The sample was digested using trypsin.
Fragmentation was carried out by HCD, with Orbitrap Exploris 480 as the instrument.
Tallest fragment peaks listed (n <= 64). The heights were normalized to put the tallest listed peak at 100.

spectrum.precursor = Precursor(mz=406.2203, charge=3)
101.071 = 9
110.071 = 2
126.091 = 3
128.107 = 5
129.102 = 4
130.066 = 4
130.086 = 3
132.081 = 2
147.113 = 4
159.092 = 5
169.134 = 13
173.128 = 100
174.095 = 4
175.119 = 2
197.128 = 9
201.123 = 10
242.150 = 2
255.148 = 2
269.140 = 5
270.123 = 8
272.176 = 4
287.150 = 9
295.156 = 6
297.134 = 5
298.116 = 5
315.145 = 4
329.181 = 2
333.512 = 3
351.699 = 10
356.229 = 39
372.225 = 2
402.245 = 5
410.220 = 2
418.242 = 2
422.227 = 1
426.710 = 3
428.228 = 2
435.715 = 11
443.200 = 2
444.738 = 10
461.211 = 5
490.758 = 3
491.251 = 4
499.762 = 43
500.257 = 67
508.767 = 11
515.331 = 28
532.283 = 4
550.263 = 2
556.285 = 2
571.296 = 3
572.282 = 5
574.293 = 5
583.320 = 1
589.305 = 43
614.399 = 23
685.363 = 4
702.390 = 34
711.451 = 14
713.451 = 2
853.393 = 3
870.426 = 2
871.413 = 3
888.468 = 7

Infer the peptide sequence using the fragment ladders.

Neutral precursor mass: 1215.639 Da, from m/z 406.2203 at charge 3+.

y ions, from the C-terminus, starting at water plus a proton (19.018):
y1 147.113: +128.095 = K
y3 418.242: +271.129 = a gap that fits D + R (order open)
y4 532.283: +114.041 = N
y5 589.305: +57.022 = G
y6 702.390: +113.085 = L/I
y7 888.468: +186.078 = W
Interval from the last y ion to the full peptide (MH+): 328.18 = residues not identified by this step

Here is the b series, read from the N-terminus and starting from a proton (1.007):
b2 201.123: +200.116 = a gap that fits L/I + S, or T + V (order open)
b3 329.181: +128.058 = Q
b? 685.363: +356.182 = residues not identified by this step

From these steps alone: [200.116]QWLGN[271.129]K. I and L are not distinguished.

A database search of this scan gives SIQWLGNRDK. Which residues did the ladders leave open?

- SI: calculated 200.116, observed 200.116
- RD: calculated 271.128, observed 271.129
Its calculated mass is 1215.636 Da, and the precursor gives 1215.639.

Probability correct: 99%
Ions assigned:
m/z 101.071: imm(Q)
m/z 129.102: y1-H2O
m/z 130.086: y1-NH3
m/z 147.113: y1
m/z 159.092: imm(W)
m/z 173.128: a2
m/z 201.123: b2
m/z 242.150: int IQ
m/z 287.150: int QW-CO
m/z 295.156: y5++
m/z 315.145: int QW
m/z 329.181: b3
m/z 351.699: y6++
m/z 418.242: y3
m/z 428.228: int IQW
m/z 443.200: int GNRD
m/z 444.738: y7++
m/z 499.762: y8-H2O++
m/z 500.257: y8-NH3++
m/z 508.767: y8++
m/z 532.283: y4
m/z 571.296: y5-H2O
m/z 572.282: y5-NH3
m/z 589.305: y5
m/z 685.363: b6
m/z 702.390: y6
m/z 888.468: y7